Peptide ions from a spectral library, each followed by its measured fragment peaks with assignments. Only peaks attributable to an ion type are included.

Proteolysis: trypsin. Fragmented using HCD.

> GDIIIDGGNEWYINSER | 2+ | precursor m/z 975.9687
#1 286.1408 97 b3
#2 391.1960 18 y3
#3 399.2234 30 b4
#4 505.2318 29 y4
#5 781.3878 33 y6
#6 967.4627 34 y7
#7 1096.4854 25 y8
#8 1267.5762 25 y10
#9 1324.5930 67 y11
#10 1439.6177 100 y12
#11 1552.7130 82 y13
Conf.: near certain, 99%

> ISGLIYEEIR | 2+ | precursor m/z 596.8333
#1 136.0760 30 immonium Y
#2 158.0931 3 y1-NH3
#3 173.1287 32 a2
#4 175.1193 17 y1
#5 183.1134 5 b2-H2O
#6 199.1814 6 LI-CO internal
#7 201.1238 27 b2
#8 215.1396 7 EI-CO internal
#9 227.1751 3 LI internal
#10 230.1498 4 a3
#11 240.1347 42 b3-H2O
#12 243.1338 3 EI internal
#13 249.1608 11 IY-CO internal
#14 258.1452 47 b3
#15 271.1766 4 y2-NH3
#16 277.1567 5 IY internal
#17 288.2035 21 y2
#18 343.2348 31 a4
#19 371.2303 20 b4
#20 417.2479 12 y3
#21 422.1569 4 YEE internal
#22 546.2894 18 y4
#23 709.3534 100 y5
#24 822.4376 80 y6
#25 935.5189 11 y7
#26 992.5436 73 y8
#27 1061.5621 3 y9-H2O
#28 1062.5535 4 y9-NH3
#29 1079.5753 82 y9
Conf.: near certain, 99%

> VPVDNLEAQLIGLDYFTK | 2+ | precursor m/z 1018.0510
#1 169.1338 52 a2
#2 197.1286 75 b2
#3 248.1607 33 y2
#4 296.1976 11 b3
#5 312.1552 37 PVD internal
#6 343.1605 12 DNL internal
#7 395.2308 27 y3
#8 411.2293 23 b4
#9 508.2380 15 b5-NH3
#10 525.2691 20 b5
#11 539.2853 24 PVDNL internal
#12 558.2957 42 y4
#13 610.3536 18 a6
#14 638.3503 17 b6
#15 668.3271 19 PVDNLE internal
#16 673.3211 31 y5
#17 767.3904 17 b7
#18 786.4041 19 y6
#19 838.4340 12 b8
#20 843.4265 100 y7
#21 956.5096 44 y8
#22 966.4869 17 b9
#23 1069.5920 35 y9
#24 1079.5715 17 b10
#25 1180.6365 12 y10-NH3
#26 1197.6541 19 y10
#27 1268.6875 46 y11
#28 1397.7339 56 y12
#29 1510.8138 12 y13
#30 1624.8488 13 y14
#31 1739.8884 19 y15
#32 1838.9402 12 y16
Conf.: very likely, 90%